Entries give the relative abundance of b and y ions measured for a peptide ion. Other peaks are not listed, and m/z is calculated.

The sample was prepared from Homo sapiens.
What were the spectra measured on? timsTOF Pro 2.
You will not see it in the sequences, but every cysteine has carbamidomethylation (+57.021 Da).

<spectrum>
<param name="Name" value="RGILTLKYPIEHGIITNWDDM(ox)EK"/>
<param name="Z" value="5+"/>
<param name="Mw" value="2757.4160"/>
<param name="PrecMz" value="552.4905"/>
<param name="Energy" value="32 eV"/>
<ions>
  <peak MZ="271.1765" int="49" annotation="b(5)^2"/>
  <peak MZ="276.1554" int="37" annotation="y(2)"/>
  <peak MZ="327.1260" int="31" annotation="y(5)^2"/>
  <peak MZ="420.1656" int="40" annotation="y(6)^2"/>
  <peak MZ="423.1908" int="25" annotation="y(3)"/>
  <peak MZ="440.2980" int="22" annotation="b(4)"/>
  <peak MZ="473.2976" int="45" annotation="b(8)^2"/>
  <peak MZ="538.2177" int="47" annotation="y(4)"/>
  <peak MZ="541.3456" int="26" annotation="b(5)"/>
  <peak MZ="578.3661" int="43" annotation="b(10)^2"/>
  <peak MZ="642.8873" int="30" annotation="b(11)^2"/>
  <peak MZ="653.2447" int="100" annotation="y(5)"/>
  <peak MZ="654.4297" int="71" annotation="b(6)"/>
  <peak MZ="739.9276" int="55" annotation="b(13)^2"/>
  <peak MZ="782.5247" int="30" annotation="b(7)"/>
  <peak MZ="839.3240" int="20" annotation="y(6)"/>
  <peak MZ="853.0116" int="48" annotation="b(15)^2"/>
  <peak MZ="903.5355" int="32" annotation="b(16)^2"/>
  <peak MZ="945.5880" int="22" annotation="b(8)"/>
  <peak MZ="1284.7675" int="19" annotation="b(11)"/>
</ions>
</spectrum>

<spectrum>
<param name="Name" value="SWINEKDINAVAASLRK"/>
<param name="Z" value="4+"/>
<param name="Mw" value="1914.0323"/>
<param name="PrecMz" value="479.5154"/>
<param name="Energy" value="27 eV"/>
<ions>
  <peak MZ="274.1186" int="35" annotation="b(2)"/>
  <peak MZ="287.6872" int="41" annotation="y(5)^2"/>
  <peak MZ="372.7400" int="45" annotation="y(7)^2"/>
  <peak MZ="416.2980" int="16" annotation="y(3)"/>
  <peak MZ="503.3300" int="21" annotation="y(4)"/>
  <peak MZ="550.7722" int="19" annotation="b(9)^2"/>
  <peak MZ="574.3671" int="36" annotation="y(5)"/>
  <peak MZ="586.2908" int="28" annotation="b(10)^2"/>
  <peak MZ="630.2882" int="22" annotation="b(5)"/>
  <peak MZ="643.3830" int="17" annotation="y(12)^2"/>
  <peak MZ="645.4042" int="100" annotation="y(6)"/>
  <peak MZ="671.3435" int="11" annotation="b(12)^2"/>
  <peak MZ="744.4727" int="18" annotation="y(7)"/>
  <peak MZ="758.3832" int="42" annotation="b(6)"/>
  <peak MZ="764.9257" int="21" annotation="y(14)^2"/>
  <peak MZ="815.5098" int="21" annotation="y(8)"/>
  <peak MZ="873.4101" int="26" annotation="b(7)"/>
  <peak MZ="929.5527" int="29" annotation="y(9)"/>
  <peak MZ="1042.6367" int="16" annotation="y(10)"/>
  <peak MZ="1100.5371" int="3" annotation="b(9)"/>
  <peak MZ="1157.6637" int="24" annotation="y(11)"/>
</ions>
</spectrum>

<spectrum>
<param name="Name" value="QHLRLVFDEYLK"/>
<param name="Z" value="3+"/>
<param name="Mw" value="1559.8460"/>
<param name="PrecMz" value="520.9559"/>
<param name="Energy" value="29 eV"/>
<ions>
  <peak MZ="379.2088" int="32" annotation="b(3)"/>
  <peak MZ="423.2602" int="53" annotation="y(3)"/>
  <peak MZ="457.2369" int="74" annotation="y(7)^2"/>
  <peak MZ="552.3028" int="74" annotation="y(4)"/>
  <peak MZ="569.8038" int="76" annotation="b(9)^2"/>
  <peak MZ="591.8295" int="67" annotation="y(9)^2"/>
  <peak MZ="648.3715" int="100" annotation="y(10)^2"/>
  <peak MZ="648.3940" int="42" annotation="b(5)"/>
  <peak MZ="667.3297" int="62" annotation="y(5)"/>
  <peak MZ="716.9010" int="59" annotation="y(11)^2"/>
  <peak MZ="747.4624" int="27" annotation="b(6)"/>
  <peak MZ="814.3981" int="81" annotation="y(6)"/>
  <peak MZ="913.4666" int="17" annotation="y(7)"/>
  <peak MZ="1009.5578" int="48" annotation="b(8)"/>
  <peak MZ="1026.5507" int="4" annotation="y(8)"/>
  <peak MZ="1138.6003" int="30" annotation="b(9)"/>
  <peak MZ="1301.6637" int="25" annotation="b(10)"/>
</ions>
</spectrum>

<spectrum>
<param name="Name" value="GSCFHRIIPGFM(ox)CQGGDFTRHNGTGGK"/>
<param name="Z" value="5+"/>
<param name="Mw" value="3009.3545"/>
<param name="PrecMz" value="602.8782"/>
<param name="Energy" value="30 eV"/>
<ions>
  <peak MZ="261.1557" int="16" annotation="y(3)"/>
  <peak MZ="305.0914" int="1" annotation="b(3)"/>
  <peak MZ="362.2034" int="16" annotation="y(4)"/>
  <peak MZ="373.1636" int="31" annotation="b(6)^2"/>
  <peak MZ="419.2249" int="6" annotation="y(5)"/>
  <peak MZ="429.7056" int="21" annotation="b(7)^2"/>
  <peak MZ="464.2414" int="16" annotation="y(9)^2"/>
  <peak MZ="486.2476" int="43" annotation="b(8)^2"/>
  <peak MZ="533.2678" int="17" annotation="y(6)"/>
  <peak MZ="534.7740" int="15" annotation="b(9)^2"/>
  <peak MZ="537.7756" int="19" annotation="y(10)^2"/>
  <peak MZ="563.2847" int="42" annotation="b(10)^2"/>
  <peak MZ="589.2188" int="4" annotation="b(5)"/>
  <peak MZ="595.2891" int="22" annotation="y(11)^2"/>
  <peak MZ="623.7998" int="23" annotation="y(12)^2"/>
  <peak MZ="636.8190" int="100" annotation="b(11)^2"/>
  <peak MZ="652.3105" int="58" annotation="y(13)^2"/>
  <peak MZ="670.3267" int="4" annotation="y(7)"/>
  <peak MZ="710.3367" int="24" annotation="b(12)^2"/>
  <peak MZ="716.3398" int="40" annotation="y(14)^2"/>
  <peak MZ="745.3198" int="7" annotation="b(6)"/>
  <peak MZ="790.3520" int="14" annotation="b(13)^2"/>
  <peak MZ="796.3552" int="44" annotation="y(15)^2"/>
  <peak MZ="826.4278" int="10" annotation="y(8)"/>
  <peak MZ="854.3813" int="12" annotation="b(14)^2"/>
  <peak MZ="858.4039" int="12" annotation="b(7)"/>
  <peak MZ="869.8729" int="28" annotation="y(16)^2"/>
  <peak MZ="911.4027" int="7" annotation="b(16)^2"/>
  <peak MZ="927.4755" int="11" annotation="y(9)"/>
  <peak MZ="971.4880" int="16" annotation="b(8)"/>
  <peak MZ="1042.4504" int="8" annotation="b(18)^2"/>
  <peak MZ="1074.5439" int="13" annotation="y(10)"/>
  <peak MZ="1125.5623" int="8" annotation="b(10)"/>
  <peak MZ="1171.0248" int="11" annotation="b(20)^2"/>
  <peak MZ="1272.6306" int="22" annotation="b(11)"/>
  <peak MZ="1303.6138" int="6" annotation="y(13)"/>
  <peak MZ="1419.6660" int="5" annotation="b(12)"/>
</ions>
</spectrum>

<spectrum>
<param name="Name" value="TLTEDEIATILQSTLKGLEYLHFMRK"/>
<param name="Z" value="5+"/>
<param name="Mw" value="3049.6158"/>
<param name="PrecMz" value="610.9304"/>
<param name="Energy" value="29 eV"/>
<ions>
  <peak MZ="359.6945" int="100" annotation="y(5)^2"/>
  <peak MZ="560.2562" int="49" annotation="b(5)"/>
  <peak MZ="581.3228" int="66" annotation="y(4)"/>
  <peak MZ="647.3423" int="81" annotation="y(10)^2"/>
  <peak MZ="689.2988" int="59" annotation="b(6)"/>
  <peak MZ="802.3829" int="48" annotation="b(7)"/>
  <peak MZ="861.9716" int="70" annotation="y(14)^2"/>
  <peak MZ="879.4802" int="47" annotation="b(16)^2"/>
  <peak MZ="974.4677" int="26" annotation="b(9)"/>
  <peak MZ="982.5430" int="58" annotation="y(16)^2"/>
</ions>
</spectrum>

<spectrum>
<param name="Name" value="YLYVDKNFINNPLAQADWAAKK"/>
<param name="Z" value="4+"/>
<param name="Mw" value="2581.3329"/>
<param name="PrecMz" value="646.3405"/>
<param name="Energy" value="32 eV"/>
<ions>
  <peak MZ="395.2163" int="100" annotation="y(7)^2"/>
  <peak MZ="459.2456" int="80" annotation="y(8)^2"/>
  <peak MZ="599.8326" int="66" annotation="y(11)^2"/>
  <peak MZ="603.3613" int="41" annotation="y(5)"/>
  <peak MZ="654.3134" int="68" annotation="b(5)"/>
  <peak MZ="656.8541" int="83" annotation="y(12)^2"/>
  <peak MZ="713.8755" int="99" annotation="y(13)^2"/>
  <peak MZ="718.3882" int="62" annotation="y(6)"/>
  <peak MZ="741.3748" int="18" annotation="b(12)^2"/>
  <peak MZ="770.4175" int="73" annotation="y(14)^2"/>
  <peak MZ="789.4254" int="45" annotation="y(7)"/>
  <peak MZ="843.9517" int="46" annotation="y(15)^2"/>
  <peak MZ="896.4512" int="55" annotation="b(7)"/>
  <peak MZ="897.4647" int="41" annotation="b(15)^2"/>
  <peak MZ="917.4839" int="49" annotation="y(8)"/>
  <peak MZ="965.0207" int="81" annotation="y(17)^2"/>
  <peak MZ="988.5211" int="61" annotation="y(9)"/>
  <peak MZ="1022.5342" int="70" annotation="y(18)^2"/>
  <peak MZ="1043.5197" int="34" annotation="b(8)"/>
  <peak MZ="1101.6051" int="33" annotation="y(10)"/>
  <peak MZ="1198.6578" int="29" annotation="y(11)"/>
  <peak MZ="1426.7438" int="34" annotation="y(13)"/>
</ions>
</spectrum>

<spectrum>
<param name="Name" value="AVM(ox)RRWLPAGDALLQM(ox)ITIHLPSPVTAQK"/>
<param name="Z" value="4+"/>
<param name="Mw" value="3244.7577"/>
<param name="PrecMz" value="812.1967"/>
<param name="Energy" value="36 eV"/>
<ions>
  <peak MZ="414.2347" int="66" annotation="y(8)^2"/>
  <peak MZ="447.2562" int="85" annotation="y(4)"/>
  <peak MZ="465.2605" int="42" annotation="b(7)^2"/>
  <peak MZ="539.3062" int="64" annotation="y(10)^2"/>
  <peak MZ="595.8482" int="63" annotation="y(11)^2"/>
  <peak MZ="643.3774" int="35" annotation="y(6)"/>
  <peak MZ="646.3721" int="32" annotation="y(12)^2"/>
  <peak MZ="816.4297" int="15" annotation="b(6)"/>
  <peak MZ="827.4622" int="100" annotation="y(8)"/>
  <peak MZ="921.4793" int="60" annotation="b(16)^2"/>
  <peak MZ="940.5462" int="46" annotation="y(9)"/>
  <peak MZ="1028.5452" int="60" annotation="b(18)^2"/>
  <peak MZ="1077.6051" int="53" annotation="y(10)"/>
  <peak MZ="1085.0872" int="53" annotation="b(19)^2"/>
  <peak MZ="1153.6167" int="64" annotation="b(20)^2"/>
  <peak MZ="1154.6251" int="69" annotation="b(10)"/>
  <peak MZ="1291.7368" int="6" annotation="y(12)"/>
</ions>
</spectrum>